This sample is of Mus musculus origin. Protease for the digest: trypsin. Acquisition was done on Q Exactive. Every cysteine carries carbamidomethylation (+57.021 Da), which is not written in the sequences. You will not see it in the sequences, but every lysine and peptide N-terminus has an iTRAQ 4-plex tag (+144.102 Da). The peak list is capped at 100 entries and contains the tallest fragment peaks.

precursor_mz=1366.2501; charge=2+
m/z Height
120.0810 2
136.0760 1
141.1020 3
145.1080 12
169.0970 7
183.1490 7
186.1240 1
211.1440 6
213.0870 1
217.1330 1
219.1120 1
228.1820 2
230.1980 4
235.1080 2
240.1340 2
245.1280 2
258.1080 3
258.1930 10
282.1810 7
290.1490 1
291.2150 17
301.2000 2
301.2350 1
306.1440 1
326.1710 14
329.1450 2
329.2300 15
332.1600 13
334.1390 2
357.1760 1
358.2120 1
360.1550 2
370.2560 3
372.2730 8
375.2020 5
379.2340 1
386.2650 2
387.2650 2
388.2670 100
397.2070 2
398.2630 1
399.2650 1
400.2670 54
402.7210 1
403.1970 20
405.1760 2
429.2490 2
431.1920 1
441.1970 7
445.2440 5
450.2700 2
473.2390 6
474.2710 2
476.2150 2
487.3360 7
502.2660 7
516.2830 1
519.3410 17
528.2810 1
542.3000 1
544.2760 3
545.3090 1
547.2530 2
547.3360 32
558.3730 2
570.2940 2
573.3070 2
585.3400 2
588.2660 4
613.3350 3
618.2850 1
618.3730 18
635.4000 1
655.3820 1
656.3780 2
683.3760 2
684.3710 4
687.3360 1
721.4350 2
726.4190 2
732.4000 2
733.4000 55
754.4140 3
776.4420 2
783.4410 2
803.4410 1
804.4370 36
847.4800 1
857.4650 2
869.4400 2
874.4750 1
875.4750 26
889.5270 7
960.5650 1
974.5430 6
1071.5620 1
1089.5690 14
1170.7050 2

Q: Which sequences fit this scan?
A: IAAFADAAVDPIDFPLAPAYAVPK - confident

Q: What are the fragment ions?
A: 120.0810 -> imm. F; 136.0760 -> imm. Y; 141.1020 -> internal AP-CO; 145.1080 -> intact tag; 169.0970 -> internal AP; 183.1490 -> internal PI-CO; 211.1440 -> internal PI; 213.0870 -> internal DP; 217.1330 -> internal FP-CO; 219.1120 -> internal AF; 230.1980 -> a1+; 235.1080 -> internal AY; 240.1340 -> internal APA; 245.1280 -> internal FP; 258.1080 -> internal ADA; 258.1930 -> b1+; 282.1810 -> internal PLA; 290.1490 -> internal AAF; 291.2150 -> y1+; 301.2350 -> a2+; 306.1440 -> internal AYA; 326.1710 -> internal DPI; 329.1450 -> internal ADAA; 329.2300 -> b2+; 332.1600 -> internal PAY; 334.1390 -> internal FAD; 357.1760 -> internal DAAV; 358.2120 -> internal FPL; 360.1550 -> internal DFP; 370.2560 -> y2-H2O+; 372.2730 -> a3+; 379.2340 -> internal PLAP; 388.2670 -> y2+; 400.2670 -> b3+; 403.1970 -> internal APAY; 405.1760 -> internal AFAD; 429.2490 -> internal FPLA; 441.1970 -> internal DPID; 450.2700 -> internal PLAPA; 473.2390 -> internal PIDF; 487.3360 -> y3+; 502.2660 -> internal PAYAV; 519.3410 -> a4+; 547.3360 -> b4+; 558.3730 -> y4+; 570.2940 -> internal PIDFP; 613.3350 -> internal PLAPAY; 618.3730 -> b5+; 683.3760 -> internal PIDFPL; 721.4350 -> y5+; 733.4000 -> b6+; 776.4420 -> a7+; 804.4370 -> b7+; 847.4800 -> a8+; 857.4650 -> b8-H2O+; 875.4750 -> b8+; 889.5270 -> y7+; 960.5650 -> y8+; 974.5430 -> b9+; 1071.5620 -> b10-H2O+; 1089.5690 -> b10+; 1170.7050 -> y10+

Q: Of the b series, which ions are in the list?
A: b1, b2, b3, b4, b5, b6, b7, b8, b9 and b10.